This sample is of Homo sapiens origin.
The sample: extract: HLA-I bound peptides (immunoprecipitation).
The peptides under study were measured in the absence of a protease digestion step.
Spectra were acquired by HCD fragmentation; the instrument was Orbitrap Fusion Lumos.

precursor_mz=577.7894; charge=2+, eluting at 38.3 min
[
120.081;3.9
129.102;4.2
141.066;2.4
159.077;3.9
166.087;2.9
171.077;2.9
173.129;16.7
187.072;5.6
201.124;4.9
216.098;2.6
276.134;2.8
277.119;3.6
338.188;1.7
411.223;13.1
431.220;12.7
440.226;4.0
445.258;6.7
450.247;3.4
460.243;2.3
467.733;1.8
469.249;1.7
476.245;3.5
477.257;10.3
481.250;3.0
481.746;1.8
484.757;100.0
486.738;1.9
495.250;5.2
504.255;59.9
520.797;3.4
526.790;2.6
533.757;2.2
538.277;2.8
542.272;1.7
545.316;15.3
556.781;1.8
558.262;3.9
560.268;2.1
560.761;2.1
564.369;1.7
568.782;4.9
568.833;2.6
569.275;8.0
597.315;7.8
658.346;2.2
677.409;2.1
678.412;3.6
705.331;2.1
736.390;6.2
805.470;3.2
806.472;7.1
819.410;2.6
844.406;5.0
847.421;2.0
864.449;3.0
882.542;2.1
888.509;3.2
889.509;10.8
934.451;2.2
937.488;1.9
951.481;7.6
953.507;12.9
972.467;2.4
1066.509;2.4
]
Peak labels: [(120.081, "immonium F"), (159.077, "a2+"), (166.087, "y1+"), (187.072, "b2+"), (216.098, "int SQ"), (276.134, "y2-H2O+"), (277.119, "y2-NH3+"), (431.220, "b7++"), (450.247, "y3+"), (476.245, "y7-NH3++"), (484.757, "y7++"), (486.738, "b8-NH3++"), (495.250, "b8++"), (533.757, "y8-NH3++"), (542.272, "y8++"), (558.262, "b5+"), (568.782, "precursor-H2O++"), (569.275, "precursor-NH3++"), (597.315, "y4+"), (705.331, "b6+"), (736.390, "y5-NH3+"), (844.406, "b7-NH3+"), (864.449, "y6-NH3+"), (951.481, "y7-NH3+"), (972.467, "b8-NH3+"), (1066.509, "y8-NH3+")]
Top candidate: ADSQRFRQF
ID confidence: secure, 99%
Modified residues: none
Intensity explained: 48%
Bond coverage: 6 of 8
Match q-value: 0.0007
Protein's organism: Homo sapiens
Measured neutral mass: 1153.564 Da